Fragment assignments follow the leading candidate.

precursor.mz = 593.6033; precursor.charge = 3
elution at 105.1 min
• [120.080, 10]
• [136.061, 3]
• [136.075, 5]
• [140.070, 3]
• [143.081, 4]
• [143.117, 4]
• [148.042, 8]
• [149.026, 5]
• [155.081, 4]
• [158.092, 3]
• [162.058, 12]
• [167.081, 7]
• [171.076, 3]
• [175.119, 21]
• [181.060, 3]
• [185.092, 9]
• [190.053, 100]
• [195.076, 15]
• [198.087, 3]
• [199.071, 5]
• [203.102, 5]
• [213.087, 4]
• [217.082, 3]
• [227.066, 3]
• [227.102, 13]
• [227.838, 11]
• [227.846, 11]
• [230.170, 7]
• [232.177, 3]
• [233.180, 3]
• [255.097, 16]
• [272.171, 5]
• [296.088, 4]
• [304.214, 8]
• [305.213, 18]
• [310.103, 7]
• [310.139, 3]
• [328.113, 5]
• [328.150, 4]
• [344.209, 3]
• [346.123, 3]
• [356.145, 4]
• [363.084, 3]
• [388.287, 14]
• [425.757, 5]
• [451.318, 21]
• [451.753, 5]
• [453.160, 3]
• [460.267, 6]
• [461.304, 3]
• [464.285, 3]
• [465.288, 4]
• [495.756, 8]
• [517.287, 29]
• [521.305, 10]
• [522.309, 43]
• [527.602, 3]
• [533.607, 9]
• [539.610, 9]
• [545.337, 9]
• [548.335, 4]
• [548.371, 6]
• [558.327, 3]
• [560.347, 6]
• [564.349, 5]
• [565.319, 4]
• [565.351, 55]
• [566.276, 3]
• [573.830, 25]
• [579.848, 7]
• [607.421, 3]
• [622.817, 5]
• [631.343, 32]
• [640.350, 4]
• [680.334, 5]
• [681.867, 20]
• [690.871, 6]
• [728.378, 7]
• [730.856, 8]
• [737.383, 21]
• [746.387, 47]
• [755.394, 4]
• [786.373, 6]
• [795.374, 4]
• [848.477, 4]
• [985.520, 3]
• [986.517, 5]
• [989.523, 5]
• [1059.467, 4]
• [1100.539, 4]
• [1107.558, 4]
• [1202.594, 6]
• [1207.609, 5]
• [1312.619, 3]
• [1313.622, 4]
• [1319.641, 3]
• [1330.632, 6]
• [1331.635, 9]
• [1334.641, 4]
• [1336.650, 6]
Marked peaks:
451.32: y1+ +K(tmtpro)
607.42: y2+ +R
304.21: y2++
425.76: y4++ +QD
566.28: y6++ +NS(ph)
622.82: y7++ +L
680.33: y8++ +D
730.86: y9++ +T
795.37: y10++ +E
190.05: b1+ +(ac)-M(ox)
460.27: y5-H3PO4++
517.29: y6-H3PO4++
573.83: y7-H3PO4++
631.34: y8-H3PO4++
681.87: y9-H3PO4++
746.39: y10-H3PO4++
786.37: y10-H2O++
255.10: b2-CH4SO+
356.15: b3-CH4SO+
162.06: a1+
328.11: internal-ETD-H2O
346.12: internal-ETD
305.21: tag ion
Shortlist: {"(ac)-M(ox)ETDLNS(ph)QDRK(tmtpro)": 0.99}
Molecular formula: C62[13C]7H117N18[15N]2O30PS
Precursor error: +0.1 ppm
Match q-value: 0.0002
Protein: Autophagy-related protein 13 (ATG13, O75143)
Position in protein: 1-11
Organism: Homo sapiens

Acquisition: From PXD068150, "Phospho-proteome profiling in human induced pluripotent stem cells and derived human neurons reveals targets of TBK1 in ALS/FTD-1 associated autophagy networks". The sample was prepared from Homo sapiens. Digest: trypsin. Note that fragmentation was by HCD.